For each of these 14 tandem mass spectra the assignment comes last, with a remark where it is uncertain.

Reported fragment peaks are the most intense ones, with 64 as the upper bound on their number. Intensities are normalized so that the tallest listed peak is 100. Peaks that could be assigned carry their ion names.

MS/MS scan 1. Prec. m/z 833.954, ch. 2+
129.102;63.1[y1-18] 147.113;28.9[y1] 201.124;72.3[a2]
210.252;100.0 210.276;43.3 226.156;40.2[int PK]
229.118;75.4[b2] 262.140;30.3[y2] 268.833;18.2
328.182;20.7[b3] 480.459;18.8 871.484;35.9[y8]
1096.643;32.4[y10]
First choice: DLVDGAPKPVKEGVDK
Probability correct: 90%
Also possible: -
Molecular formula: C73H123N19O25; Species: Cupriavidus necator

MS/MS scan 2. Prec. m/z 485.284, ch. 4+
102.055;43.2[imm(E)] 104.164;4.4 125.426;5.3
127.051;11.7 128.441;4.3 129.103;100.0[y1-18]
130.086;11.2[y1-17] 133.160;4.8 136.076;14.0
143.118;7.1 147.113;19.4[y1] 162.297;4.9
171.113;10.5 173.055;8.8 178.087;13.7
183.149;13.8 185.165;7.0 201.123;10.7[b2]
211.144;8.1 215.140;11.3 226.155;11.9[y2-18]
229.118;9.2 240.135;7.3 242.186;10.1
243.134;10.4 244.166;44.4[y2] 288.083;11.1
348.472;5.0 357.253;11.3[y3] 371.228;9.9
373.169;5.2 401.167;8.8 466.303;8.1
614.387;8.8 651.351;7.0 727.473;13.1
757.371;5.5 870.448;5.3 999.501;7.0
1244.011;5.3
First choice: TVEGVKELIDEILAALPK
Probability correct: 60%
Also possible: -

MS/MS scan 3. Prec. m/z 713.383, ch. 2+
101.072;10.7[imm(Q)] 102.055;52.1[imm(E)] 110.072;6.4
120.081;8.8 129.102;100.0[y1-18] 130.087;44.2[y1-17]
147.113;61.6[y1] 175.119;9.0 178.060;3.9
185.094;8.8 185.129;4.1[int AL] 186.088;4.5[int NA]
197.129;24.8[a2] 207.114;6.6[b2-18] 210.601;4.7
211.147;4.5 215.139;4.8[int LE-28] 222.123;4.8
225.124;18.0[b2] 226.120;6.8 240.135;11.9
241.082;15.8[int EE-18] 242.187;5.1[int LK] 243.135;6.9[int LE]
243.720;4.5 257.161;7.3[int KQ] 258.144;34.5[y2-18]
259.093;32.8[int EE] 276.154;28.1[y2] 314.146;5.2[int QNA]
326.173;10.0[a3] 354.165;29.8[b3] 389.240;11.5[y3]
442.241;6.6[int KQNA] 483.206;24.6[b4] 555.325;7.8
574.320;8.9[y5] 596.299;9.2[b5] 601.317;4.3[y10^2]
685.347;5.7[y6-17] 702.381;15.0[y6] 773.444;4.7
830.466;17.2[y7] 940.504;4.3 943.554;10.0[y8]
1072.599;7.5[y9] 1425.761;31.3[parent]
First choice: [Gln->pyro-Glu]-QLEELKQNALEK
Probability correct: 99%
Also possible: -
Molecular formula: C62H104N16O22

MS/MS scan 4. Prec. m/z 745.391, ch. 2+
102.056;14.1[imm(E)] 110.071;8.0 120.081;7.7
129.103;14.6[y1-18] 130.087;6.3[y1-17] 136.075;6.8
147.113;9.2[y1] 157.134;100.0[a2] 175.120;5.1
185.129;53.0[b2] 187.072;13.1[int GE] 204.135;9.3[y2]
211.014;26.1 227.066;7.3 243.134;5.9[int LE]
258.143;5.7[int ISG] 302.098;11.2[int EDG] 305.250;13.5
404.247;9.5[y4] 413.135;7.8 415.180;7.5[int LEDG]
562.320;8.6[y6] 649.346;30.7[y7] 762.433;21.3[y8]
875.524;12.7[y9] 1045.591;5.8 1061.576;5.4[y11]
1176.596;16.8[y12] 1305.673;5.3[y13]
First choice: ALEDGEIISGTVTGK
Probability correct: 99%
Also possible: -
Molecular formula: C63H108N16O25; Species: Cupriavidus necator

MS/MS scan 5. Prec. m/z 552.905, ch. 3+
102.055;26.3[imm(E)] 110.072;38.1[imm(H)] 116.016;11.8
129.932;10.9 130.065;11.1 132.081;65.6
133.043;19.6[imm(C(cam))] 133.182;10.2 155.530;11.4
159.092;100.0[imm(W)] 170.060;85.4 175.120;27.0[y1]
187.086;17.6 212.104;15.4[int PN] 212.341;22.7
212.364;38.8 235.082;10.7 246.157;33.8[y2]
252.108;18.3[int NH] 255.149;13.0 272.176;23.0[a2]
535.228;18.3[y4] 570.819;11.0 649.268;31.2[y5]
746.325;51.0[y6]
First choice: WINHAC[Carbamidomethyl]EPNC[Carbamidomethyl]EAR
Probability correct: 90%
Also possible: -
Molecular formula: C68H101N23O22S2; Species: Cupriavidus necator

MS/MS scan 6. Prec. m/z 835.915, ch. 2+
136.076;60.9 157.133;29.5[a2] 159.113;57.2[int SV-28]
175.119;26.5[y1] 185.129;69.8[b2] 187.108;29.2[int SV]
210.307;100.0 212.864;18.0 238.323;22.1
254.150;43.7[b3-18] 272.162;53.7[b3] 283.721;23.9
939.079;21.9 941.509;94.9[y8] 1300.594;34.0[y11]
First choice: IASVEDDPDQAELIR
Probability correct: 90%
Also possible: -
Molecular formula: C70H115N19O28; Species: Cupriavidus necator

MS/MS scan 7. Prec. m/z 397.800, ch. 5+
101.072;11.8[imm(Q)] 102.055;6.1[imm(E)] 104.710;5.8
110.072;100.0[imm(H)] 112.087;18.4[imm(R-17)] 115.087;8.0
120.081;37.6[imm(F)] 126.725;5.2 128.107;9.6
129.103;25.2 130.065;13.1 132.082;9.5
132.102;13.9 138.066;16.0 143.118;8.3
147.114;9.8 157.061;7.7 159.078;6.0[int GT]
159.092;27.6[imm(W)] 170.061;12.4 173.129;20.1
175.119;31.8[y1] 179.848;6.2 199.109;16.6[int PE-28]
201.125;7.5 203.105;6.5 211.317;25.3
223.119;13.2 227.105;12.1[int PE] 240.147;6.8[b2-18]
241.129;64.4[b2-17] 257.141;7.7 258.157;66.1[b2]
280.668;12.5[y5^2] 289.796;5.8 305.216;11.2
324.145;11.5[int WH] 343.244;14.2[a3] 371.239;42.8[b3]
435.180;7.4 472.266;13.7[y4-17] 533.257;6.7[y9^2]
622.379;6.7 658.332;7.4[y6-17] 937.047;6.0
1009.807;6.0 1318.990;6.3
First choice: TRLPEWHFDQDAGTRR
Probability correct: 90%
Also possible: -
Molecular formula: C86H129N29O26; Species: Cupriavidus necator

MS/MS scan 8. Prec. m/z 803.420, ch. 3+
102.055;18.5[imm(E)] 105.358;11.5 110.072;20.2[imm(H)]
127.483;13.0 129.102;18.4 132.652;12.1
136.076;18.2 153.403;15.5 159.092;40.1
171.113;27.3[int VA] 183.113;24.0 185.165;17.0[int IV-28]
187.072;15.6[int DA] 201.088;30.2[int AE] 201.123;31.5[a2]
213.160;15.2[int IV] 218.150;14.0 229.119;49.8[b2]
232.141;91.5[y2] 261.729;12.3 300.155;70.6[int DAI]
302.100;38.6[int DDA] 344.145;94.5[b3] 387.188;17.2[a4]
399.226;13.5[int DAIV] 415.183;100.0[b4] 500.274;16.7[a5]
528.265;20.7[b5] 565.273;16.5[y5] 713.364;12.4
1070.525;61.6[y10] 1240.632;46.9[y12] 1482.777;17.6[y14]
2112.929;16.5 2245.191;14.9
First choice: LDDAIVAEVELGLGPLHTAFDGR
Probability correct: 90%
Also possible: -
Molecular formula: C107H170N28O35; Species: Cupriavidus necator

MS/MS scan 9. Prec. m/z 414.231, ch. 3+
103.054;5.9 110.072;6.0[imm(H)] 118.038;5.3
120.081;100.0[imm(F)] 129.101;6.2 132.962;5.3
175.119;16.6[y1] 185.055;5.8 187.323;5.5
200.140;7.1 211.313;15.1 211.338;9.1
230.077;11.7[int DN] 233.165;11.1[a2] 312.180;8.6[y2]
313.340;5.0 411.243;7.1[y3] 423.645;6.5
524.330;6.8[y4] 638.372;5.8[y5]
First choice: FLDNLNLVHR
Probability correct: 99%
Also possible: -
Molecular formula: C56H89N17O15; Species: Cupriavidus necator

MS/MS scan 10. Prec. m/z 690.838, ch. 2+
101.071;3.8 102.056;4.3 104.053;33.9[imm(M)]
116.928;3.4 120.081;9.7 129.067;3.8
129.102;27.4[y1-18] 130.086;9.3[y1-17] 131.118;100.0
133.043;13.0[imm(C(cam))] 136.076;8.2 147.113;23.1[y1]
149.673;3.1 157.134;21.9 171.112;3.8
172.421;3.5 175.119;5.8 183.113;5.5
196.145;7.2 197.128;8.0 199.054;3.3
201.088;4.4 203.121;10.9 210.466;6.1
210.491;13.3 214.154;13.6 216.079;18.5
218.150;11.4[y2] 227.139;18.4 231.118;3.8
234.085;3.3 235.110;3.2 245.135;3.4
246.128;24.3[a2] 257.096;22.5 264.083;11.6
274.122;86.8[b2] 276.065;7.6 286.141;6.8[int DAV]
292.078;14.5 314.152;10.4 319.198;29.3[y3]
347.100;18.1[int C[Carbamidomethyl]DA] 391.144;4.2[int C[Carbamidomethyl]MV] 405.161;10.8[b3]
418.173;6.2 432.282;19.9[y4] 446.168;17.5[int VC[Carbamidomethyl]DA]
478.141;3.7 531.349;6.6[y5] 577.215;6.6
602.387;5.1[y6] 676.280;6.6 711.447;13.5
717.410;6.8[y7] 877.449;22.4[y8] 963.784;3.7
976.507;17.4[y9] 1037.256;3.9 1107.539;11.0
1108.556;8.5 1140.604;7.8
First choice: LC[Carbamidomethyl]MVC[Carbamidomethyl]DAVITAK
Probability correct: 99%
Also possible: -
Molecular formula: C57H101N15O18S3

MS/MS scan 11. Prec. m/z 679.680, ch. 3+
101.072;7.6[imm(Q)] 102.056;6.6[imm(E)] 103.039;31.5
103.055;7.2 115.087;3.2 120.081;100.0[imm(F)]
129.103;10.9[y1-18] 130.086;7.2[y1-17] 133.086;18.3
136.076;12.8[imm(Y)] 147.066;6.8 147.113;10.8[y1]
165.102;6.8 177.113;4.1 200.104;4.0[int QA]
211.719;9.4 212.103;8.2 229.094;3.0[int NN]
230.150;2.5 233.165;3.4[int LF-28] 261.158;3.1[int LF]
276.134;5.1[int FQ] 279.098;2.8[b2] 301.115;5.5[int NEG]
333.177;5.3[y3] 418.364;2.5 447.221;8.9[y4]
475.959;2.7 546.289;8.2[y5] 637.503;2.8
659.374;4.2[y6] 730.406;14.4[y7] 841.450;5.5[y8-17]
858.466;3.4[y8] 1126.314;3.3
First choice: YDINNEGLLFQALVNGEK
Probability correct: 90%
Also possible: -
Molecular formula: C91H141N23O30; Species: Cupriavidus necator

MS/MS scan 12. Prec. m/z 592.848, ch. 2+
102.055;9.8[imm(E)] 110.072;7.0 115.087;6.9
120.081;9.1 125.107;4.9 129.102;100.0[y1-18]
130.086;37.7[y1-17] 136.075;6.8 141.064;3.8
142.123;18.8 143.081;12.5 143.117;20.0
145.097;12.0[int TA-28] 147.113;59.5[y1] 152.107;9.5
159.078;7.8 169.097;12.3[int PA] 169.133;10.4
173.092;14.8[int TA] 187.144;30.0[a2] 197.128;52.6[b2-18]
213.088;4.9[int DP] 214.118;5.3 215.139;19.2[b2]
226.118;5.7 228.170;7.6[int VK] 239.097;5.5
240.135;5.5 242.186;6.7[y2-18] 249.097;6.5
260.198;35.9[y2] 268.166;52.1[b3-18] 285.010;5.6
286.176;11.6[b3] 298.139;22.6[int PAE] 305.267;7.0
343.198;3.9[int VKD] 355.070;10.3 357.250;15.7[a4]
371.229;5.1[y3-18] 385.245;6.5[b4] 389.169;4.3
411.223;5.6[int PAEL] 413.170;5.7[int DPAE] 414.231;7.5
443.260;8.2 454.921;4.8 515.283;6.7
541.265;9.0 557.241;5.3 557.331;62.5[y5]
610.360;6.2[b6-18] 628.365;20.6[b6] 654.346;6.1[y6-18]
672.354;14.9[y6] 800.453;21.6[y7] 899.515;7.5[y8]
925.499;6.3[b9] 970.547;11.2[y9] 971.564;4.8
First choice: LTAVKDPAELK
Probability correct: 99%
Also possible: -
Molecular formula: C53H93N13O17; Species: Cupriavidus necator

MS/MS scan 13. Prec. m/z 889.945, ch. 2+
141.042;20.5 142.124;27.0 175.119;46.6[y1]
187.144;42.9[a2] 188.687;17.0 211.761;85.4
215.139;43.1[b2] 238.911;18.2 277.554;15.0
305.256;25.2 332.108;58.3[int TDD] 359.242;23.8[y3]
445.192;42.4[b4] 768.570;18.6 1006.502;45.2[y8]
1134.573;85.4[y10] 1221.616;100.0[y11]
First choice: LTDDLSGAEELFELAR
Probability correct: 90%
Also possible: -
Molecular formula: C77H123N19O29; Species: Cupriavidus necator

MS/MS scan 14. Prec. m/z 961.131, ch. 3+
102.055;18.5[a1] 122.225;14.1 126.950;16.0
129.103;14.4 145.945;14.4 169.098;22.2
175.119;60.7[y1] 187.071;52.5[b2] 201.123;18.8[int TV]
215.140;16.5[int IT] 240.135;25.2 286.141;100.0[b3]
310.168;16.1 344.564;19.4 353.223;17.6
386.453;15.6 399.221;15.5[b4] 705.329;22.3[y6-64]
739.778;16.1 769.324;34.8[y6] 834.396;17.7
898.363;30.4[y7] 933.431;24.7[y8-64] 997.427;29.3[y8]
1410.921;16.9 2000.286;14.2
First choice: EGVITVEDGKSLADELEVVEGM[Oxidation]QFDR
Probability correct: 90%
Also possible: -
Molecular formula: C122H197N31O47S; Species: Cupriavidus necator

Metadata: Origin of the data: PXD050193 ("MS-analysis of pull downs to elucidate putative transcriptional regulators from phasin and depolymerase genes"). Source species: Cupriavidus necator H16. Promoter pull-down assays with crude protein extracts of a Ralstonia eutropha (Cupriavidus necator) H16-derived PHA copolymer-producing strain were used to find putative transcriptional regulators of the phasin gene phaP1 and the depolymerase genes phaZ3 and phaZ5. Extracts came from the growth phase (24 h, basal PHA) and the PHA-accumulation phase (72 h) on canola oil. Digestion protease: trypsin. Instrument = Q Exactive HF. Processing: isotope clusters collapsed and converted to charge 1; other peaks left as measured.